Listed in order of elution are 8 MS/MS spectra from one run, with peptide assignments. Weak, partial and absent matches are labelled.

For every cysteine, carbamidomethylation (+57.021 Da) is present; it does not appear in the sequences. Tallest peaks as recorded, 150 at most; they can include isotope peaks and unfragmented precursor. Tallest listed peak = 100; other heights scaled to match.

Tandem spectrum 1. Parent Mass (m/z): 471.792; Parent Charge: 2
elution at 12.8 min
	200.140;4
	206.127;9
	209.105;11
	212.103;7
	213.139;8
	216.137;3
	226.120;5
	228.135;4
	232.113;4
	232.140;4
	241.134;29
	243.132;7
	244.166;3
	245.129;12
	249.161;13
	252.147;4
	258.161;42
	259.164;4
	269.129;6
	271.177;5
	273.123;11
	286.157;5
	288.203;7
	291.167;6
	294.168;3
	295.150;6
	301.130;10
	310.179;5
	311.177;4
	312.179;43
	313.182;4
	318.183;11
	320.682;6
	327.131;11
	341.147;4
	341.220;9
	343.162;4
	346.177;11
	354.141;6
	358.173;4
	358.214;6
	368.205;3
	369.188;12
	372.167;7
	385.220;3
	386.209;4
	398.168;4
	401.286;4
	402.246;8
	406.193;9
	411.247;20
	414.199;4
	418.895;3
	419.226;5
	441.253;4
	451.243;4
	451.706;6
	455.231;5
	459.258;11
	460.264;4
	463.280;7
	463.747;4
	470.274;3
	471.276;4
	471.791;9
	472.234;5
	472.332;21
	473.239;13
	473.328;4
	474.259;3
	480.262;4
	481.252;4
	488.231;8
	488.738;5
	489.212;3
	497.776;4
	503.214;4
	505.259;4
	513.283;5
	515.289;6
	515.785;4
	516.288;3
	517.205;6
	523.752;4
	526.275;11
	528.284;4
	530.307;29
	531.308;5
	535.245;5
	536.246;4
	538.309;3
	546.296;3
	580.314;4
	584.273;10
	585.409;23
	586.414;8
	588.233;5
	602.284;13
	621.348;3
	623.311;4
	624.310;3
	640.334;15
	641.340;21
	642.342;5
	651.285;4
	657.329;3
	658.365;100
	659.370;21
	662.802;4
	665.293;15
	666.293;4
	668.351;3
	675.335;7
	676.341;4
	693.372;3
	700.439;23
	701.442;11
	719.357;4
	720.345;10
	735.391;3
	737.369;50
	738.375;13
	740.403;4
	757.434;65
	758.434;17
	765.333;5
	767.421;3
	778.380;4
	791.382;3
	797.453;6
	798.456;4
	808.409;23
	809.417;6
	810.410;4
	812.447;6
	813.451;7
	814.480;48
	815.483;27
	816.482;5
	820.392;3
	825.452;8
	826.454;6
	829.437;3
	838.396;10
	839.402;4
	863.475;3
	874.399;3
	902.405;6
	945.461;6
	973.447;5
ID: KNDIALIR [moderate]
Measured neutral mass: 941.569 Da
Annotated peaks: 814.480 [y7+]; 815.483 [y7+ isotope]; 700.439 [y6+]; 585.409 [y5+]; 701.442 [y6+ isotope]; 471.791 [parent++]; 586.414 [y5+ isotope]; 463.280 [parent-NH3++]; 288.203 [y2+]; 797.453 [y7-NH3+]; 226.120 [b2-NH3+]; 271.177 [y2-NH3+]; 816.482 [y7+ 2nd isotope]; 798.456 [y7-NH3+ isotope]; 341.147 [b3-NH3+]; 401.286 [y3+]; 358.173 [b3+]

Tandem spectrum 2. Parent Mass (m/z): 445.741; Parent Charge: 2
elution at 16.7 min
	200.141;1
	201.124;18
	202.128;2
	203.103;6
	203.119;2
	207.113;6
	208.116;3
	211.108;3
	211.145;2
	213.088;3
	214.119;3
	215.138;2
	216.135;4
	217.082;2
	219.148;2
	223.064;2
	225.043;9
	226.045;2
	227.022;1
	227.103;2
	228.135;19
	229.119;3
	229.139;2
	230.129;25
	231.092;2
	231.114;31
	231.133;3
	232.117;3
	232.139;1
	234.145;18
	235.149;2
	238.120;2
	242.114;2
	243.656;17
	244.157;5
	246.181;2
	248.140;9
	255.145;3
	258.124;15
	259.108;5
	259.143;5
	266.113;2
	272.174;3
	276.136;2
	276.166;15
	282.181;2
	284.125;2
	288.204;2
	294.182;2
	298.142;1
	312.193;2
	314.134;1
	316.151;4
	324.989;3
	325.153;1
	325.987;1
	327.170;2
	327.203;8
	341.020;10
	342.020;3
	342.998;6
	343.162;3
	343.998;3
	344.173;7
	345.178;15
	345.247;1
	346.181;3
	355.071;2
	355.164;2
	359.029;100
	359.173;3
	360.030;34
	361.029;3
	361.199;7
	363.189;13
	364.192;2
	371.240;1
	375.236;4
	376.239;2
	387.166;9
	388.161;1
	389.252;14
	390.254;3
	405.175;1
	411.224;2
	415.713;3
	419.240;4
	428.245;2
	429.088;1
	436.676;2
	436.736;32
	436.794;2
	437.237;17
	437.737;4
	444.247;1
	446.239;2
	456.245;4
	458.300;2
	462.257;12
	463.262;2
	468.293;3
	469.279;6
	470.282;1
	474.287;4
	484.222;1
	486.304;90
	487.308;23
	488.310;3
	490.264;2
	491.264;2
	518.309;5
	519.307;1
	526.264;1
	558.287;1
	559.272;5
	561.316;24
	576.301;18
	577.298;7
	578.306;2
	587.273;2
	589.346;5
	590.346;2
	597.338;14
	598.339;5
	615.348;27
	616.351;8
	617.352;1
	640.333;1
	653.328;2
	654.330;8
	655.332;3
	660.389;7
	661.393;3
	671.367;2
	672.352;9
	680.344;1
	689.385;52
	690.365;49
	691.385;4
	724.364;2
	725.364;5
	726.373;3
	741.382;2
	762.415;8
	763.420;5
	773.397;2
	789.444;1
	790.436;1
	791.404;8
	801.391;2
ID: QFEPLTR [moderate]
Measured neutral mass: 889.467 Da
Annotated peaks: 486.304 [y4+]; 436.736 [parent-H2O++]; 615.348 [y5+]; 487.308 [y4+ isotope]; 243.656 [y4++]; 437.237 [parent-H2O++ isotope]; 258.124 [b2-H2O+]; 276.166 [y2+]; 389.252 [y3+]; 597.338 [y5-H2O+]; 387.166 [b3-H2O+]; 248.140 [a2+]; 762.415 [y6+]; 616.351 [y5+ isotope]; 469.279 [y4-NH3+]; 598.339 [y5-H2O+ isotope]; 259.143 [y2-NH3+]; 244.157 [y4++ isotope]; 763.420 [y6+ isotope]; 259.108 [b2-NH3+]; 437.737 [parent-H2O++ 2nd isotope]; 390.254 [y3+ isotope]; 488.310 [y4+ 2nd isotope]; 468.293 [y4-H2O+]; 276.136 [b2+]; 294.182 [int(PLT-H2O)]; 312.193 [int(PLT)]; 405.175 [b3+]; 371.240 [y3-H2O+]; 470.282 [y4-NH3+ isotope]; 484.222 [b4-H2O+]; 617.352 [y5+ 2nd isotope]
Probable second peptide in the scan: SILNVESK [z=2] - 201.124 [b2+]; 234.145 [y2+]; 363.189 [y3+]; 462.257 [y4+]; 576.301 [y5+]; 689.385 [y6+]

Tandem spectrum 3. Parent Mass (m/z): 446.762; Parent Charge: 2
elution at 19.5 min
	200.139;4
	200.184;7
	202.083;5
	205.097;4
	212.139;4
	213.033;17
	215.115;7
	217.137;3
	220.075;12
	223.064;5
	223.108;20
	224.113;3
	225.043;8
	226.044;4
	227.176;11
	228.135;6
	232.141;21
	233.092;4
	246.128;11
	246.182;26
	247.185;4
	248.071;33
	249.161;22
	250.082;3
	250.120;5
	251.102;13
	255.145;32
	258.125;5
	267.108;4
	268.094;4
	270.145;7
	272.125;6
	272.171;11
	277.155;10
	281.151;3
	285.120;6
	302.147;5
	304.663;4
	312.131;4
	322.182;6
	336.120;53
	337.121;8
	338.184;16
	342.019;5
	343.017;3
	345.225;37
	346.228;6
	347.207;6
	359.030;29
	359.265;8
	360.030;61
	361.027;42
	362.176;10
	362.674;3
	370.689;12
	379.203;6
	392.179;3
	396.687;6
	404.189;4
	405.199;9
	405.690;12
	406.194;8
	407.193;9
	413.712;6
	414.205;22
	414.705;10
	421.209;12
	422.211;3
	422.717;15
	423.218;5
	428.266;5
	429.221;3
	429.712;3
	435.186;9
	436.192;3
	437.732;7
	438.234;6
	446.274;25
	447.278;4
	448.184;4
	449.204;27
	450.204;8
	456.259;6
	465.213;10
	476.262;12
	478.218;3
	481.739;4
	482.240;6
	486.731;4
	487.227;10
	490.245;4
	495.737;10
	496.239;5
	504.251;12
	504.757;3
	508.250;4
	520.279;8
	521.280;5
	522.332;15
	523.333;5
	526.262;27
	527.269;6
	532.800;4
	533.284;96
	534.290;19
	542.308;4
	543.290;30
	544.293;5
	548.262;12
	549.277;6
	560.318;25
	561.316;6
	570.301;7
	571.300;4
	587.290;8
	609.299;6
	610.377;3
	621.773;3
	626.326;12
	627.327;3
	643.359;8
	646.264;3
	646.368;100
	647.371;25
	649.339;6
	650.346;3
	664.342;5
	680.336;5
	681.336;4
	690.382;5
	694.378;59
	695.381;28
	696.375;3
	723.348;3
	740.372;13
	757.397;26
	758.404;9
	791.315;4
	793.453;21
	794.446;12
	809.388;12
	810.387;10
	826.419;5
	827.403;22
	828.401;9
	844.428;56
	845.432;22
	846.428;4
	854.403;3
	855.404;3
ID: VVGDYIVK [moderate]
Measured neutral mass: 891.509 Da
Annotated peaks: 694.378 [y6+]; 695.381 [y6+ isotope]; 246.182 [y2+]; 793.453 [y7+]; 522.332 [y4+]; 359.265 [y3+]; 523.333 [y4+ isotope]; 247.185 [y2+ isotope]

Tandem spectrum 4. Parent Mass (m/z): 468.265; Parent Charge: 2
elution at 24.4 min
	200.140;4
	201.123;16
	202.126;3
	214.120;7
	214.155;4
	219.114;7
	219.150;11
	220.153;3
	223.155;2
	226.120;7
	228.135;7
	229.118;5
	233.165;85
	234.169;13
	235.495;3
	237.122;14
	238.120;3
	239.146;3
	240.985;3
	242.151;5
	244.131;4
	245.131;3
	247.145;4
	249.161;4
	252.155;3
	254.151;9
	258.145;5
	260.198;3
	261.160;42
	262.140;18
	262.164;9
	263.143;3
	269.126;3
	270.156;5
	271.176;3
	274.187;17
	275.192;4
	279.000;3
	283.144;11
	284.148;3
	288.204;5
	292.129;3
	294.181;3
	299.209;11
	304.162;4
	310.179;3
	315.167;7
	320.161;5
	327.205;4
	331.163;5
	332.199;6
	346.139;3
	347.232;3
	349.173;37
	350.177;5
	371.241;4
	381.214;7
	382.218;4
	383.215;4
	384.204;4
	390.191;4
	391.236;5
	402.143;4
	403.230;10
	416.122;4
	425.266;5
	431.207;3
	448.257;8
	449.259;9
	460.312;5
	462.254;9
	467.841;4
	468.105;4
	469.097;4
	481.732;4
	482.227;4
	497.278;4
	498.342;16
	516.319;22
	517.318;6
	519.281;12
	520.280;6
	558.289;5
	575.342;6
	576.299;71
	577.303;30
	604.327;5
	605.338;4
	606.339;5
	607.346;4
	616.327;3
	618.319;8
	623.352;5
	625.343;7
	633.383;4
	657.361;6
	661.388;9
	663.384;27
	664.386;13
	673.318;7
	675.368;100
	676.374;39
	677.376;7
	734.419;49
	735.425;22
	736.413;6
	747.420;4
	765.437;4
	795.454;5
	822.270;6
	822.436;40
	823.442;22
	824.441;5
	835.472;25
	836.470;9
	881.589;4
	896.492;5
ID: IFVGGLSDK [very strong]
Modifications: none
Elemental formula: C43H70N10O13
Monoisotopic mass: 934.5124 Da
Measured neutral mass: 934.515 Da
Annotated peaks: 675.368 [y7+]; 233.165 [a2+]; 576.299 [y6+]; 261.160 [b2+]; 822.436 [y8+]; 676.374 [y7+ isotope]; 349.173 [y3+]; 577.303 [y6+ isotope]; 823.442 [y8+ isotope]; 262.140 [y2+]; 201.123 [int(LS)]; 234.169 [a2+ isotope]; 519.281 [y5+]; 219.150 [int(FV-CO)]; 462.254 [y4+]; 262.164 [b2+ isotope]; 214.120 [int(VGG)]; 228.135 [int(GGL)]; 315.167 [int(GGLS)]; 677.376 [y7+ 2nd isotope]; 520.280 [y5+ isotope]; 657.361 [y7-H2O+]; 258.145 [int(GLS)]; 824.441 [y8+ 2nd isotope]; 350.177 [y3+ isotope]; 331.163 [y3-H2O+]; 558.289 [y6-H2O+]; 244.131 [y2-H2O+]; 247.145 [int(FV)]; 327.205 [int(VGGL)]; 202.126 [int(LS) isotope]; 263.143 [y2+ isotope]; 220.153 [int(FV-CO) isotope]

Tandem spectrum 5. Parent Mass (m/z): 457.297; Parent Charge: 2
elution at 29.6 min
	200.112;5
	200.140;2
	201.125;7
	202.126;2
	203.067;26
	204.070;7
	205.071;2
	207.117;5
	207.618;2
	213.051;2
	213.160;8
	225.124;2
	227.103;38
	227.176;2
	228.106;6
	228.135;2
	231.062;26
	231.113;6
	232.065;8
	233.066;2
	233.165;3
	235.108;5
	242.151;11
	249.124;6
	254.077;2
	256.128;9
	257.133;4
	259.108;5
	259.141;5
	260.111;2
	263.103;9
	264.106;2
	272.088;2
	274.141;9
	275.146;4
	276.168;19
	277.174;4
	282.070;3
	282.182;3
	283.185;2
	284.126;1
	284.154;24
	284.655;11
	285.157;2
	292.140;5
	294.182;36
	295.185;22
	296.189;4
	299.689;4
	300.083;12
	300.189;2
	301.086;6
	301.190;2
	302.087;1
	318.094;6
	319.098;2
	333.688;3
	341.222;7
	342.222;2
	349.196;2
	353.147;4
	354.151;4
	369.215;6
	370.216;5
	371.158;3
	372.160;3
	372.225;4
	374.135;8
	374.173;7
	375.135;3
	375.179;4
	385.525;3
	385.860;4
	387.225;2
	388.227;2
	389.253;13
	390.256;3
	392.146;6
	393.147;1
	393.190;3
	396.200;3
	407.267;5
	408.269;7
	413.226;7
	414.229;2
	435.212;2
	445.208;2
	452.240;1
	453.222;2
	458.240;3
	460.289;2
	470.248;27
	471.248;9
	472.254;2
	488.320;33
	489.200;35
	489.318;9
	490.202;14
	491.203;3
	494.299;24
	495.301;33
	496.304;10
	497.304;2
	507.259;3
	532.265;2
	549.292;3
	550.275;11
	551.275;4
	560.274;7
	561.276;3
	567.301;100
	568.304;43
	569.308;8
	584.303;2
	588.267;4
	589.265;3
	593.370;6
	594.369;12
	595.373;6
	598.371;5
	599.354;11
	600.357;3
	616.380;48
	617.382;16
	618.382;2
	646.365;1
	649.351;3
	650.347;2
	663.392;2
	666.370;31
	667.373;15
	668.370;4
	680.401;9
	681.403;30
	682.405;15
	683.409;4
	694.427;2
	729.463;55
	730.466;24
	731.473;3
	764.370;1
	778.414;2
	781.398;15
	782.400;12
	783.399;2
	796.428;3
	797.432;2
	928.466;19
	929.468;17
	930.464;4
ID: AIIQVLTR [strong]
Modifications: none
Elemental formula: C41H76N12O11
Monoisotopic mass: 912.5757 Da
Measured neutral mass: 912.579 Da
Annotated peaks: 729.463 [y6+]; 616.380 [y5+]; 488.320 [y4+]; 730.466 [y6+ isotope]; 276.168 [y2+]; 617.382 [y5+ isotope]; 389.253 [y3+]; 599.354 [y5-NH3+]; 341.222 [int(IQV)]; 259.141 [y2-NH3+]; 598.371 [y5-H2O+]; 299.689 [y5-H2O++]; 277.174 [y2+ isotope]; 372.225 [y3-NH3+]; 731.473 [y6+ 2nd isotope]; 600.357 [y5-NH3+ isotope]; 390.256 [y3+ isotope]; 300.189 [y5-H2O++ isotope]; 342.222 [int(IQV) isotope]; 618.382 [y5+ 2nd isotope]
Probable second peptide in the scan: DDSVSLFK [z=2] - 231.062 [b2+]; 294.182 [y2+]; 318.094 [b3+]; 407.267 [y3+]; 494.299 [y4+]; 593.370 [y5+]; 680.401 [y6+]

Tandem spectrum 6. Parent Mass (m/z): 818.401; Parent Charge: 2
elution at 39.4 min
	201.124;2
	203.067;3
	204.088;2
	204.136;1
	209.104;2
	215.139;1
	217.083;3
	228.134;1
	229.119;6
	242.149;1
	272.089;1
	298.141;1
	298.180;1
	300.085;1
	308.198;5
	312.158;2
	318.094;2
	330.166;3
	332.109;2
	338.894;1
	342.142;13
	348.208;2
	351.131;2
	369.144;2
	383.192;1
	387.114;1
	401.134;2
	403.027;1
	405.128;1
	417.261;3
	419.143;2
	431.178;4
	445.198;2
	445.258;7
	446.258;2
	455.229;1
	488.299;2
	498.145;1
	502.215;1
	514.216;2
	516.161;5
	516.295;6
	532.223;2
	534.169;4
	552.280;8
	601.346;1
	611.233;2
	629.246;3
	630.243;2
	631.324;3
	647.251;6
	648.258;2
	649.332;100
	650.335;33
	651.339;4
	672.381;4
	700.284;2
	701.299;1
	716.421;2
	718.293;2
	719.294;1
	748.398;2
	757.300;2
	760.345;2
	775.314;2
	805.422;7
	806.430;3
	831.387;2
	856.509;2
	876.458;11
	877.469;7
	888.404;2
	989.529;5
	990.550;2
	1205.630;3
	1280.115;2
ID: unassigned
Measured neutral mass: 1634.787 Da

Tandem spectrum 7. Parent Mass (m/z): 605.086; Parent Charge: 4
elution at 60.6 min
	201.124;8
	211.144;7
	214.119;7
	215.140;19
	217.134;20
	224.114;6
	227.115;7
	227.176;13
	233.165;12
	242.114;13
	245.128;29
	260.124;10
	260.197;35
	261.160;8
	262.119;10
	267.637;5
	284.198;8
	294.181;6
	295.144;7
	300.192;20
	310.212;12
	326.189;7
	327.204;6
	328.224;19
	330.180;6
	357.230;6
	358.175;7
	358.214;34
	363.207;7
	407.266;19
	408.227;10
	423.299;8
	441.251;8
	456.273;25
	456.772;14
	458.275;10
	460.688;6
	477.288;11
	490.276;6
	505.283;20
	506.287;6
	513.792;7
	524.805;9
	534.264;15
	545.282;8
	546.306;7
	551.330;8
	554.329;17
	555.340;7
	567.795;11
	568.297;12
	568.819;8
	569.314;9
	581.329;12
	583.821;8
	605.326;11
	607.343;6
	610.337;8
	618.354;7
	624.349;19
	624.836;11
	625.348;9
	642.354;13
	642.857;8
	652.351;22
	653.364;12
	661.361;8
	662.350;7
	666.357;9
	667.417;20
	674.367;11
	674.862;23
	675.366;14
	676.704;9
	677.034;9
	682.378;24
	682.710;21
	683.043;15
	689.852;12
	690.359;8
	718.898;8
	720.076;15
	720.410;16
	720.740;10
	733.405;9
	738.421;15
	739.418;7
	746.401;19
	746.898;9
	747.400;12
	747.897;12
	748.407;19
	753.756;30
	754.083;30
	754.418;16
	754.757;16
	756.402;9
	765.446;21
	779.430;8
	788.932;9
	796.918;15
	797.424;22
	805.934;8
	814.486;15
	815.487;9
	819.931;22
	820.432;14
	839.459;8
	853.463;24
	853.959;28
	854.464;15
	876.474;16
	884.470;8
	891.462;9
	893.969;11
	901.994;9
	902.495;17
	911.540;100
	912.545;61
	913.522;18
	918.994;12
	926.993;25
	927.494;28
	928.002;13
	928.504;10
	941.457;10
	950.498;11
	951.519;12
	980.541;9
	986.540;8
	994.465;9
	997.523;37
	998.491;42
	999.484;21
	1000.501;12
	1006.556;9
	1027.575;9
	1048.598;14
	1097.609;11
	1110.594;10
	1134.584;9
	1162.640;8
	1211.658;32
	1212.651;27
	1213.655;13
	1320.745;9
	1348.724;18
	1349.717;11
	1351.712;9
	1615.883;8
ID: no confident match
Measured neutral mass: 2416.315 Da

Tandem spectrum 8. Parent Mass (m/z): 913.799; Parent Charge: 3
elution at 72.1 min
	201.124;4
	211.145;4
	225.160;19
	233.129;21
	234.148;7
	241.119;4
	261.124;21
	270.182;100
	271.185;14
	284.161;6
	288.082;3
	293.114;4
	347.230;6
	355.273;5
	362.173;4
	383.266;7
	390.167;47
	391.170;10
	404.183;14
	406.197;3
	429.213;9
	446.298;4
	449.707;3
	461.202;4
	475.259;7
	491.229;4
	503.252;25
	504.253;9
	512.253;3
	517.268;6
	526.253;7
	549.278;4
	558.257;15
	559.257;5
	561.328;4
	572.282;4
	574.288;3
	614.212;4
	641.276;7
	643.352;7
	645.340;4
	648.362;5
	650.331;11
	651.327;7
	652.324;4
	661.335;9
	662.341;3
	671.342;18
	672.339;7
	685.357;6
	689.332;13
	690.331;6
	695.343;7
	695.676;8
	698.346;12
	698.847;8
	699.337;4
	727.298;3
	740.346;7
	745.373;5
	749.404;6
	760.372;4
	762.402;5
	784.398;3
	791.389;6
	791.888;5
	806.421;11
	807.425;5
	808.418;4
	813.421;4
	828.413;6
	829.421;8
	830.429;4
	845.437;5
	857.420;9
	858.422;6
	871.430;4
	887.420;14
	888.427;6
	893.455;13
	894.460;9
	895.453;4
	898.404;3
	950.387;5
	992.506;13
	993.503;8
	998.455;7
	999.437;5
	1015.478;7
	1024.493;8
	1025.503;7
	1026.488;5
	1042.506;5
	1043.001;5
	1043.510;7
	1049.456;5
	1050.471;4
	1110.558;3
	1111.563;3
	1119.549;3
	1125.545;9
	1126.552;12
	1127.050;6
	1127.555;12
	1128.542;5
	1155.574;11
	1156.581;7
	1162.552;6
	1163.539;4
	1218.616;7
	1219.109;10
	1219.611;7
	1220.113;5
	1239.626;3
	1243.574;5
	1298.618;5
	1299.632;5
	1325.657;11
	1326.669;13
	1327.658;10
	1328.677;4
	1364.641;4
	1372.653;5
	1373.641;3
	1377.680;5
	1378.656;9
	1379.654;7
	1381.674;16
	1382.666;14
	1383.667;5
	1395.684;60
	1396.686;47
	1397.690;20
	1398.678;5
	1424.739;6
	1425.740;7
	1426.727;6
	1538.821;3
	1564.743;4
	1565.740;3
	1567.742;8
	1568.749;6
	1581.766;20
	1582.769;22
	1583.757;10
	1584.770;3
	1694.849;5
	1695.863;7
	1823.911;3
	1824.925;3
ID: unknown
Measured neutral mass: 2738.375 Da

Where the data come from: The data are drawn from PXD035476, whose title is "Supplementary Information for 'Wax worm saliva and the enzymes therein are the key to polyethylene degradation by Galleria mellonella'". Taxon: Galleria mellonella. The study asks whether wax worm (Galleria mellonella larva) saliva and its enzymes oxidize and depolymerize polyethylene. Saliva proteins were profiled by shotgun proteomics, and fractions from size exclusion and ion exchange chromatography were analysed to narrow down candidate oxidases. Sample conditions: material: saliva; time: larva; medium: beeswax. Protein cleavage by trypsin. The mass spectrometer used for acquisition was Q Exactive HF.